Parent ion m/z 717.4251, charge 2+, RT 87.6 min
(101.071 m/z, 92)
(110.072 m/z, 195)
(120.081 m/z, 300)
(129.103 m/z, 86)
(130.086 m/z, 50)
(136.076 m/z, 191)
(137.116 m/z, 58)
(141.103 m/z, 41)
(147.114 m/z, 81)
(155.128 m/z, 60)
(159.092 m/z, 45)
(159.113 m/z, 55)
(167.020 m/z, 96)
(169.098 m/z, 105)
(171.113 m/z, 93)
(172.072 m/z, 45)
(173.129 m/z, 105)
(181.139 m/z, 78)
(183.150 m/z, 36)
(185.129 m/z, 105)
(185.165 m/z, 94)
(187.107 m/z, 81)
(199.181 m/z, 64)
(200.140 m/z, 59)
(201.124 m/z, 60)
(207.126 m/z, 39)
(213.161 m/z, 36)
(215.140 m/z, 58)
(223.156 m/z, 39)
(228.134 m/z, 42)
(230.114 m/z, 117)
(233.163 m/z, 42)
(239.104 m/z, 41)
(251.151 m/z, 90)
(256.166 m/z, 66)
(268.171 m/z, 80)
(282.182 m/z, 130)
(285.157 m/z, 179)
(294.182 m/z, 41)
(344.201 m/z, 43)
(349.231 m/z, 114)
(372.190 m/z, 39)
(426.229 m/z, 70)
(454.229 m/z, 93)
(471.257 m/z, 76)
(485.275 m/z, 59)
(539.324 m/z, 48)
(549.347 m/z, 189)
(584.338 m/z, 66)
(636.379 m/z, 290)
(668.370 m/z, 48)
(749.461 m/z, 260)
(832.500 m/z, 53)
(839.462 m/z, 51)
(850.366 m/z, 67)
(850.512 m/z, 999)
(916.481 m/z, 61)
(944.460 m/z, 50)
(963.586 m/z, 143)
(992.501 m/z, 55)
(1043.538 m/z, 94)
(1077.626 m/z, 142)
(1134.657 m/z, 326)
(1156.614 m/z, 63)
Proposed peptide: VSIGNITLSPAISR(+6)
Est. probability: 0.99
PTMs: a heavy SILAC label on R14; Calculated mass: 1432.8345 Da; Error: +0.8 ppm; Intensity explained: 60%; Bond coverage: 10 of 13; Taxon: Homo sapiens; Neutral mass: 1432.836 Da; Order not shown by the fragments: V1-S2, P10-I12
Fragment annotation:
  159.113 a2
  169.098 b2-H2O
  171.113 internal IG
  172.072 internal GN
  173.129 internal SI-CO
  181.139 y1
  185.129 internal AI
  187.107 b2
  200.140 internal NI-CO
  201.124 internal SI
  215.140 internal IT
  228.134 internal NI
  268.171 y2
  282.182 b3-H2O
  285.157 internal IGN
  372.190 internal SIGN
  454.229 b5-NH3
  471.257 b5
  539.324 y10++
  549.347 y5
  584.338 b6
  636.379 y6
  668.370 b7-NH3
  749.461 y7
  832.500 y8-H2O
  850.512 y8
  963.586 y9
  1077.626 y10
  1134.657 y11

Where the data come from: Source species: Homo sapiens. Recorded for this sample: strain: SNU-1; material: cells; health: stomach cancer; fraction: fraction 7. The sample was digested using trypsin. The spectra come from Q Exactive, and fragmentation was by HCD.